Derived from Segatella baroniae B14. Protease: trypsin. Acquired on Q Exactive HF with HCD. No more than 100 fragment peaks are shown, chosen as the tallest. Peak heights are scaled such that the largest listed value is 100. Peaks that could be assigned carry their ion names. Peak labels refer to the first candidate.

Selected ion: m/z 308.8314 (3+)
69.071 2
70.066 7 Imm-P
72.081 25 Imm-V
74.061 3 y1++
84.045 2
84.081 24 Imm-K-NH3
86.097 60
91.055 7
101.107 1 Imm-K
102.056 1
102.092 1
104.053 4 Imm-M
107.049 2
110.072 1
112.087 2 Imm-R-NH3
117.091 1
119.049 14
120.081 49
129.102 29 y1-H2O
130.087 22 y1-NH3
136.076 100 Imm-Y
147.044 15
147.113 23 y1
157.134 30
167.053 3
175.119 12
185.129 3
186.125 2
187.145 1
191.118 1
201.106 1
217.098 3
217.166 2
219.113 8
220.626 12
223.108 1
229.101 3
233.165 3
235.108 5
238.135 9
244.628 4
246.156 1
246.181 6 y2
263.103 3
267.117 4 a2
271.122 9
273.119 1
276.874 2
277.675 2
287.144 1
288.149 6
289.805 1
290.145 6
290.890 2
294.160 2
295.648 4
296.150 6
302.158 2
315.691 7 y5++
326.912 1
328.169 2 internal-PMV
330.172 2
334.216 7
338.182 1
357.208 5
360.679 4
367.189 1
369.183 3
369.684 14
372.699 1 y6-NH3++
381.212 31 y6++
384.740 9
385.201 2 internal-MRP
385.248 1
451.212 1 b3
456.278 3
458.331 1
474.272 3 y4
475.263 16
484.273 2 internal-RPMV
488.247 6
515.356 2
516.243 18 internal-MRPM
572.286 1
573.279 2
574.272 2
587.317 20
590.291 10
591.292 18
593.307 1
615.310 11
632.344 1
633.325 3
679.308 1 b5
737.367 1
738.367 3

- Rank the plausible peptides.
  YMRPMVK
How sure: secure